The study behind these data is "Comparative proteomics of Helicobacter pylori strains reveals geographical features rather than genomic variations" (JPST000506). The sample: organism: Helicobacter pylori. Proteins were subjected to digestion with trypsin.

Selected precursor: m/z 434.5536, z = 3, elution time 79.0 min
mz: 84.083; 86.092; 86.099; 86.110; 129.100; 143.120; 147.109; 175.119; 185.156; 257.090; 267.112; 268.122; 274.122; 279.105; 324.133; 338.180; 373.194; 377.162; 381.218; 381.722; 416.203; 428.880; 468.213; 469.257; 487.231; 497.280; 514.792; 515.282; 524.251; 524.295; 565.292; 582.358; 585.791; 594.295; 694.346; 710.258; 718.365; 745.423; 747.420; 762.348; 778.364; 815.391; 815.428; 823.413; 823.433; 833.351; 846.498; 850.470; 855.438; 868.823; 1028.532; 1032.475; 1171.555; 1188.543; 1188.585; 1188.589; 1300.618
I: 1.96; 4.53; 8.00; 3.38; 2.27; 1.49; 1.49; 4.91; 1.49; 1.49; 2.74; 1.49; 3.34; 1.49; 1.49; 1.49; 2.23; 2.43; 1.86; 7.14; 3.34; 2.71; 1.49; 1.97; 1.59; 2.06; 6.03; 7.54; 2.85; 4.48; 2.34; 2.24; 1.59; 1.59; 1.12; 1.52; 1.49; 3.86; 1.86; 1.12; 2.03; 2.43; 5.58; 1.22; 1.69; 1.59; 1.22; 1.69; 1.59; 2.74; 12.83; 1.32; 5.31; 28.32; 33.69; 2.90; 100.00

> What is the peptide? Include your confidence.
{"IC[+57.0215]GRPH[+57.0215]SVYR": 0.85}

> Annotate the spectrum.
175.119 (y1), 338.180 (y2), 718.365 (y5), 815.428 (y6), 1028.532 (y8), 1188.585 (y9), 274.122 (b2), 778.364 (b6), 1171.555 (y9-NH3), 585.791 (y9-H2O^2), 428.880 (precursor-NH3^3)

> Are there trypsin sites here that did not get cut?
None present.

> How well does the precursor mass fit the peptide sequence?
With a calculated m/z of 434.5559, the error comes to -5.3 ppm.